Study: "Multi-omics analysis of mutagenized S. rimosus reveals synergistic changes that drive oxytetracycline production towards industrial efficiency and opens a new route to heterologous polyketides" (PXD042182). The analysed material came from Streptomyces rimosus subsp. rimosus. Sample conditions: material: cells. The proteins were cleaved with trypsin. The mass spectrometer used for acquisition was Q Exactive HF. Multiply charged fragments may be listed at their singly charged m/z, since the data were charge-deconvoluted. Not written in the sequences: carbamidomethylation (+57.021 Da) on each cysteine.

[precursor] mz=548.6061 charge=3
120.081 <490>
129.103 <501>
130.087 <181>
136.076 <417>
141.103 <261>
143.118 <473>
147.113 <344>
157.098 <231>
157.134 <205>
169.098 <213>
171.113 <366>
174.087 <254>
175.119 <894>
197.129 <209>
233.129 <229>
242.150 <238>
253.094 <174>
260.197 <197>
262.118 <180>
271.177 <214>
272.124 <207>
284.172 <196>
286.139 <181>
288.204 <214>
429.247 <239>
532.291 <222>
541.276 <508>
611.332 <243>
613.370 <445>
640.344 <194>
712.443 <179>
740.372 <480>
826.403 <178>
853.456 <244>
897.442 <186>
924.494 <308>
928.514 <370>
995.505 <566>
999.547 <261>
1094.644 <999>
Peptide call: NSPYATLADAVGAEHK [highly likely]
Mods: none
Molecular formula: C71H110N20O25
Calculated monoisotopic mass: 1642.7951 Da
Mass error: +0.8 ppm
Explained intensity: 23%
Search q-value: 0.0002
Protein match: Dihydroorotate dehydrogenase (quinone) (pyrD, A0ABY3ZBJ7)
Protein positions: 350-365
Neutral mass: 1642.796 Da
Fragment annotation:
mz,ion
129.103,y1-H2O+
130.087,y1-NH3+
136.076,immonium Y
147.113,y1+
174.087,a2+
284.172,y2+
541.276,y5+
640.344,y6+
826.403,y8+
897.442,y9+